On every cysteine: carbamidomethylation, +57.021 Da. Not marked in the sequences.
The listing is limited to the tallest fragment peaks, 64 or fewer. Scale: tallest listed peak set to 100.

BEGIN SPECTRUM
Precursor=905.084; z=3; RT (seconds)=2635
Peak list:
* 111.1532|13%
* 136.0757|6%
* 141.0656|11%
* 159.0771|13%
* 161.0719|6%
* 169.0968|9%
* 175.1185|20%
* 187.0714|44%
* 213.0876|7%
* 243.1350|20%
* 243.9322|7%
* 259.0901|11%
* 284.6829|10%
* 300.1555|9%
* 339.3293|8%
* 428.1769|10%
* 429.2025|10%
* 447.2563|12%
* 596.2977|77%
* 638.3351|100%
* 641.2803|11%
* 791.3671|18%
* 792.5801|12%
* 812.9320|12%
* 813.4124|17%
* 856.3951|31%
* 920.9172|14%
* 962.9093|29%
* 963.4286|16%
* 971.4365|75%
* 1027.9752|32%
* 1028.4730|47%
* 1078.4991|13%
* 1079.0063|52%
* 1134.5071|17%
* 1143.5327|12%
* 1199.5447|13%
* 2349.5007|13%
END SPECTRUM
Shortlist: {"GEIEETITESFGNDHSTLDGYSRR": "90%"}
Modifications: none
Elemental formula: C113H173N33O45
Theoretical neutral mass: 2712.2263 Da
Explained intensity: 69%
Cleavages seen: 11 of 23
Protein match: Dickkopf-related protein 1 (DKK1, O94907)
Protein positions: 148-171
Measured neutral mass: 2712.230 Da
Stretches of unproven order: G1-E2, S10-D14, H15-D19, G20-R23
Fragment ions: immonium Y 136.08, a2 159.08, y1 175.12, b2 187.07, internal EI 243.14, internal EE 259.09, b3 300.16, b4 429.20, y10^2+ 596.30, y5 638.34, b6-H2O 641.28, y15^2+ 856.40, y16^2+ 920.92, y17-NH3^2+ 962.91, y17^2+ 971.44, y18^2+ 1027.98, y18^2+ M+1 1028.47, y19^2+ 1078.50, y20-NH3^2+ 1134.51

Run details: The sample under study is from Homo sapiens. Digest: trypsin. Fragmentation method: HCD.